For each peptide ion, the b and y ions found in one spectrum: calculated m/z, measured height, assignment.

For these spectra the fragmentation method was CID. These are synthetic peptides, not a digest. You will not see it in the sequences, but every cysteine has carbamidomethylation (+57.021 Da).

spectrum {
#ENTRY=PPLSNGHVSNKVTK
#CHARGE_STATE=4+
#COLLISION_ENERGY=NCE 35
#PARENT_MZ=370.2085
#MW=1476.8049
147.113 | 3% (y1); 159.113 | 1% (y4+++); 174.118 | 5% (y3++); 195.113 | 1% (b2); 226.138 | 2% (y6+++); 238.166 | 1% (y4++); 248.160 | 10% (y2); 259.161 | 1% (y7+++);
295.187 | 1% (y5++); 304.847 | 6% (y8+++); 308.197 | 1% (b3); 323.854 | 4% (y9+++); 338.703 | 9% (y6++); 347.229 | 13% (y3); 352.180 | 12% (b7++); 361.868 | 41% (y10+++);
377.868 | 1% (b11+++); 388.237 | 9% (y7++); 390.879 | 1% (y11+++); 395.229 | 1% (b4); 401.714 | 10% (b8++); 410.891 | 8% (b12+++); 428.574 | 4% (y12+++); 444.574 | 6% (b13+++);
445.230 | 9% (b9++); 456.767 | 3% (y8++); 460.925 | 100% (y13+++); 475.324 | 1% (y4); 485.277 | 3% (y9++); 502.251 | 5% (b10++); 509.272 | 4% (b5); 542.299 | 2% (y10++);
566.293 | 12% (b6); 566.299 | 12% (b11++); 585.815 | 16% (y11++); 589.367 | 1% (y5); 615.833 | 1% (b12++); 642.357 | 7% (y12++); 666.357 | 1% (b13++); 676.399 | 3% (y6);
703.352 | 2% (b7); 775.467 | 1% (y7); 802.421 | 1% (b8); 889.453 | 1% (b9); 912.526 | 1% (y8); 969.548 | 1% (y9); 1003.496 | 1% (b10)
}

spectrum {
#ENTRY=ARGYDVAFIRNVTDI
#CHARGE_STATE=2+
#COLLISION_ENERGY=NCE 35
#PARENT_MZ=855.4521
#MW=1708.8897
285.167 | 1% (b3); 367.185 | 1% (b7++); 448.230 | 1% (b4); 489.274 | 1% (y8++); 497.261 | 2% (b9++); 561.288 | 1% (y5); 563.257 | 29% (b5); 575.312 | 3% (b10++);
632.333 | 1% (b11++); 662.326 | 3% (b6); 681.867 | 2% (b12++); 713.372 | 4% (y12++); 717.389 | 2% (y6); 732.391 | 5% (b13++); 733.363 | 3% (b7); 789.905 | 100% (b14++);
830.473 | 1% (y7); 880.431 | 3% (b8); 977.541 | 1% (y8); 993.515 | 3% (b9); 1048.579 | 4% (y9); 1147.647 | 28% (y10); 1149.616 | 2% (b10); 1262.674 | 1% (y11);
1263.659 | 1% (b11); 1425.737 | 1% (y12); 1482.759 | 3% (y13)
}

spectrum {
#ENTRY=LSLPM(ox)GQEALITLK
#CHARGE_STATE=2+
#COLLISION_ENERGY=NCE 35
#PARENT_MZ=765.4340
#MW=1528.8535
260.197 | 1% (y2); 314.207 | 1% (b3); 361.245 | 4% (y3); 394.250 | 1% (y7++); 411.260 | 1% (b4); 474.329 | 2% (y4); 558.296 | 1% (b5); 560.308 | 1% (y10++);
587.413 | 1% (y5); 608.834 | 100% (y11++); 615.317 | 1% (b6); 658.450 | 2% (y6); 665.376 | 22% (y12++); 708.892 | 1% (y13++); 743.376 | 1% (b7); 787.492 | 1% (y7);
872.418 | 1% (b8); 915.551 | 1% (y8); 943.455 | 1% (b9); 972.572 | 4% (y9); 1056.539 | 1% (b10); 1119.608 | 1% (y10); 1169.623 | 2% (b11); 1216.661 | 12% (y11);
1270.671 | 1% (b12); 1329.745 | 1% (y12); 1383.755 | 1% (b13); 1416.777 | 1% (y13)
}

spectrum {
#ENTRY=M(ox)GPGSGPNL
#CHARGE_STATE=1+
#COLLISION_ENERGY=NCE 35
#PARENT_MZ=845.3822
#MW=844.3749
246.145 | 1% (y2); 302.117 | 1% (b3); 343.198 | 11% (y3); 359.138 | 2% (b4); 400.219 | 9% (y4); 446.170 | 9% (b5); 487.251 | 7% (y5); 503.192 | 7% (b6);
544.273 | 2% (y6); 600.245 | 1% (b7); 641.325 | 100% (y7); 698.347 | 5% (y8); 714.288 | 18% (b8)
}